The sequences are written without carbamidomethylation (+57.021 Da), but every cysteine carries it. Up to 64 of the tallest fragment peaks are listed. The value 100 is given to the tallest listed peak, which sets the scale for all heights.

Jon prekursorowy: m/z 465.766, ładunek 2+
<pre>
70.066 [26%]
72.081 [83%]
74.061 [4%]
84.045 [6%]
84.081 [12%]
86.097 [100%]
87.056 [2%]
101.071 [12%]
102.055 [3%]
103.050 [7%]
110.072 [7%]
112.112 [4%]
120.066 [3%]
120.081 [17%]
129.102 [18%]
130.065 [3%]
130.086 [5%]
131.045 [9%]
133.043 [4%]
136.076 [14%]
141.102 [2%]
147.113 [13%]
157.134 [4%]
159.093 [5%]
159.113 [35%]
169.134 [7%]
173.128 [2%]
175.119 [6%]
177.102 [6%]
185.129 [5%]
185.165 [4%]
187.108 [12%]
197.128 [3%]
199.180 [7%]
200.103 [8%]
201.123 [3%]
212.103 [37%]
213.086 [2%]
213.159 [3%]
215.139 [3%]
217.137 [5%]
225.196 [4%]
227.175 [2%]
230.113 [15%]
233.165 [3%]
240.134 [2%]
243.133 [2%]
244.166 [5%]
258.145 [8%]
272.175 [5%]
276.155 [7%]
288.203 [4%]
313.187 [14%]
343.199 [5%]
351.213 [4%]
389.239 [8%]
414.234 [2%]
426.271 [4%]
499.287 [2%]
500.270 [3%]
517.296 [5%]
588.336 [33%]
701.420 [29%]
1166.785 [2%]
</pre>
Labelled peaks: 147.113 y1 +K, 276.155 y2 +E, 389.239 y3 +I, 517.296 y4 +Q, 588.336 y5 +A, 701.420 y6 +L, 351.213 y6^2+, 131.045 b1 +(carb)-S, 230.113 b2 +V, 343.199 b3 +L, 414.234 b4 +A, 129.102 y1-H2O, 130.086 y1-NH3, 258.145 y2-H2O, 499.287 y4-H2O, 500.270 y4-NH3, 212.103 b2-H2O, 103.050 a1, 157.134 LA-CO internal, 185.129 LA internal, 185.165 VL-CO internal, 200.103 AQ internal, 213.159 VL internal, 215.139 IE-CO internal, 243.133 IE internal, 313.187 LAQ internal, 426.271 LAQI internal, 72.081 imm V, 84.045 imm E-H2O, 84.081 imm K-NH3, 86.097 imm L/I, 101.071 imm Q, 102.055 imm E
Proposed sequence: (carb)-SVLAQIEK
Posterior probability: 90%
PTMs: carbamylation on the N-terminus | Elemental formula: C40H71N11O14 | Monoisotopic mass: 929.5182 Da | Intensity explained: 70% | Cleavages seen: 7 of 7 | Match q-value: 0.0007 | Protein match: Propionyl-CoA carboxylase beta chain, mitochondrial (NEMVEDRAFT_v1g188859, A7SED5) | Protein positions: 44-51 | Neutral mass: 929.517 Da

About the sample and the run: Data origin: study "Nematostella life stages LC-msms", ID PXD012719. Sample: Nematostella vectensis. Enzyme used for proteolysis: trypsin. The instrument used was Q Exactive. The software merged each recognised isotope cluster into one peak at charge 1.